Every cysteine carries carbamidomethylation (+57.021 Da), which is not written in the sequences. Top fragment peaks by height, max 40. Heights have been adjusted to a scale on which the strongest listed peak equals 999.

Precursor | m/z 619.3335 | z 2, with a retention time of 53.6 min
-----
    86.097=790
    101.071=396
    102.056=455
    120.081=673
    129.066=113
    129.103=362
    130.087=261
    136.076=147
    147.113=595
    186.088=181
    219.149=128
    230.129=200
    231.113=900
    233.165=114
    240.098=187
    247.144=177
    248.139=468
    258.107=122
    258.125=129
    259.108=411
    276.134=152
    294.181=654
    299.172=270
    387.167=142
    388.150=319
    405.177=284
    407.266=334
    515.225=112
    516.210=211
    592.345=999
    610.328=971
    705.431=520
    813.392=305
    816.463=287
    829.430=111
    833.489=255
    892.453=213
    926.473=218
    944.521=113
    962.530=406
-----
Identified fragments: 147.113 y1 +K | 294.181 y2 +F | 407.266 y3 +L | 592.345 y5 +GQ | 705.431 y6 +L | 833.489 y7 +Q | 962.530 y8 +E | 276.134 b2 +QF | 405.177 b3 +E | 129.103 y1-H2O | 130.087 y1-NH3 | 816.463 y7-NH3 | 258.125 b2-H2O | 259.108 b2-NH3 | 387.167 b3-H2O | 388.150 b3-NH3 | 515.225 b4-H2O | 516.210 b4-NH3 | 813.392 b7-H2O | 926.473 b8-H2O | 101.071 a1 | 248.139 a2 | 610.328 precursor-H2O^2 | 186.088 internal GQ | 240.098 internal EQ-H2O | 258.107 internal EQ | 299.172 internal QLG | 86.097 L/I immonium | 102.056 E immonium | 120.081 F immonium
Suggested sequence: QFEQLGQLFK
Reliability: confident
PTMs: none | Elemental formula: C58H88N14O16 | Calculated monoisotopic mass: 1236.6503 Da | Mass error: +1.8 ppm | Matched intensity: 84% | Cleavages seen: 7 of 9 | Residues the ladder does not order: Q1-F2, G6-Q7

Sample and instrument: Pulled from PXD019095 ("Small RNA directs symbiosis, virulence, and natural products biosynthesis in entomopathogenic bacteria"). The sample material stems from Photorhabdus laumondii. Proteins were digested with trypsin. Data were collected on Q Exactive.